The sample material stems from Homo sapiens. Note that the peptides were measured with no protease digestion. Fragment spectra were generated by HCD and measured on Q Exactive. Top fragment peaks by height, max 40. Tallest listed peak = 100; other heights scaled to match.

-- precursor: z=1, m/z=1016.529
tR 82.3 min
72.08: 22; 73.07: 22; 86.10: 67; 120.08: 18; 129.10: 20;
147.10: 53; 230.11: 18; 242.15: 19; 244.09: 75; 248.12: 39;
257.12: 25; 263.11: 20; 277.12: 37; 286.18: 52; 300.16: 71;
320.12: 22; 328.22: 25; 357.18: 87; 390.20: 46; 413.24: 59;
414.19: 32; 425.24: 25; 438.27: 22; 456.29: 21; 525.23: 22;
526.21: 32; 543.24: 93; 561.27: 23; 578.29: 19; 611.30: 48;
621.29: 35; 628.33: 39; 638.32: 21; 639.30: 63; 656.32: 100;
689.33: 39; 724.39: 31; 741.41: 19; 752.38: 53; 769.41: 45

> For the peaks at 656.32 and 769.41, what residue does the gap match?
Taking the difference yields 113.09, in agreement with leucine or isoleucine (L/I), residue mass 113.08.

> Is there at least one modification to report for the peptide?
Modifications to report: none.

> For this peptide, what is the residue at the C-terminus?
Threonine, symbol T.

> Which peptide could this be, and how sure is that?
NEIGELLQT - 0.99

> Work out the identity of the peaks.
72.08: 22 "unassigned"; 73.07: 22 "unassigned"; 86.10: 67 "imm(L/I)"; 120.08: 18 "unassigned"; 129.10: 20 "unassigned";
147.10: 53 "unassigned"; 230.11: 18 "y2-H2O"; 242.15: 19 "int. LQ"; 244.09: 75 "b2"; 248.12: 39 "y2";
257.12: 25 "unassigned"; 263.11: 20 "unassigned"; 277.12: 37 "unassigned"; 286.18: 52 "unassigned"; 300.16: 71 "int. EIG";
320.12: 22 "unassigned"; 328.22: 25 "unassigned"; 357.18: 87 "b3"; 390.20: 46 "unassigned"; 413.24: 59 "int. IGEL";
414.19: 32 "b4"; 425.24: 25 "unassigned"; 438.27: 22 "unassigned"; 456.29: 21 "unassigned"; 525.23: 22 "b5-H2O";
526.21: 32 "b5-NH3"; 543.24: 93 "b5"; 561.27: 23 "unassigned"; 578.29: 19 "unassigned"; 611.30: 48 "unassigned";
621.29: 35 "unassigned"; 628.33: 39 "a6"; 638.32: 21 "b6-H2O"; 639.30: 63 "b6-NH3"; 656.32: 100 "b6";
689.33: 39 "unassigned"; 724.39: 31 "unassigned"; 741.41: 19 "a7"; 752.38: 53 "b7-NH3"; 769.41: 45 "b7"